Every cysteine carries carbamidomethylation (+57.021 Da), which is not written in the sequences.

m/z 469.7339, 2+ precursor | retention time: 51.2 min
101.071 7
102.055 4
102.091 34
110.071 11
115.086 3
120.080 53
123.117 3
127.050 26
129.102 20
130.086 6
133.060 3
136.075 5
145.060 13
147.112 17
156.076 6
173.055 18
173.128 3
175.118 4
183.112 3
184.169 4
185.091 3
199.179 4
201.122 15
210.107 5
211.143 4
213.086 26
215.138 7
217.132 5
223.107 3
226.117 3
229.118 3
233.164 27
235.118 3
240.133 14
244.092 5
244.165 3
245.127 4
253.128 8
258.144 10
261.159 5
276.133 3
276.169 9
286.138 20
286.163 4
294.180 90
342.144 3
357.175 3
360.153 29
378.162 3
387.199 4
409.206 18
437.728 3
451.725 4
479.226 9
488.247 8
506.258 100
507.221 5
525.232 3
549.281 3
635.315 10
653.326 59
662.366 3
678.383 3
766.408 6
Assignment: GDIFPDFK
ID confidence: 99%
Alternatives: none
Mods: none
Molecular formula: C45H63N9O13
Calculated mass: 937.4545 Da
Bonds covered: 6 of 7
Source protein: Peroxiredoxin-6-like (LOC116304834, A0A6P8IU89)
Precursor neutral mass: 937.453 Da
Specificity: one end was not made by the enzyme
Order not fixed by the main ion series: G1-D2
Fragment matches: immonium F 120.080, y1-H2O 129.102, y1-NH3 130.086, a2 145.060, y1 147.112, b2 173.055, int PD-CO 185.091, int DI-CO 201.122, int PD 213.086, int FP-CO 217.132, int DI 229.118, int IF-CO 233.164, int FP 245.127, a3 258.144, int IF 261.159, y2-H2O 276.169, b3 286.138, y2 294.180, int FPD 360.153, y3 409.206, y4-H2O 488.247, y4 506.258, int FPDF 507.221, y5-H2O 635.315, y5 653.326, y6 766.408

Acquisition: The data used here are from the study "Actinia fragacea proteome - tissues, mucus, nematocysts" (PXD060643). Biological source: Actinia fragacea. The sample: extract: SDT buffer protein extract, trypsin digest. Digestion of the proteins employed trypsin. MS/MS on Q Exactive HF, fragmentation by HCD.